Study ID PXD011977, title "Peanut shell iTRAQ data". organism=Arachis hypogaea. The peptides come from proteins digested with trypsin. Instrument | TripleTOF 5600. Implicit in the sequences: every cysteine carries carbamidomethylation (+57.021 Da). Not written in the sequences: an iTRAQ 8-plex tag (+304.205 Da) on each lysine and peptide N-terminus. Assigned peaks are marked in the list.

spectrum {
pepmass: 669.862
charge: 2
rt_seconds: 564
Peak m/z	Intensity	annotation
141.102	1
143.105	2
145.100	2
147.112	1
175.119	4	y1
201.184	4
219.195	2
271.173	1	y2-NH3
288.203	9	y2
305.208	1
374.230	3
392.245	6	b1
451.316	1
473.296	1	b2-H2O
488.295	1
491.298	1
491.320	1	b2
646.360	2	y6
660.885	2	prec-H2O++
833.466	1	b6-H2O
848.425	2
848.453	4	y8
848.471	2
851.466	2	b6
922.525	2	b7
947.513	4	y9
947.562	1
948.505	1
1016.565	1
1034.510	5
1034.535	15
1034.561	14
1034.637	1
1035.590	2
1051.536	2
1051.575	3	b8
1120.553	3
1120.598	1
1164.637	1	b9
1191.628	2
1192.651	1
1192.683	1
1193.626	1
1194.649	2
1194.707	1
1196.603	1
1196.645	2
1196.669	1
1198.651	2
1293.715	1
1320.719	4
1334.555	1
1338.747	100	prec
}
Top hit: SVTTSAAELR
Certainty: 0.99
Molecular formula: C49[13C]7H99N16[15N]O20; Calculated monoisotopic mass: 1337.7457 Da; Matched intensity: 61%; Species: Arachis hypogaea; Observed mass: 1337.709 Da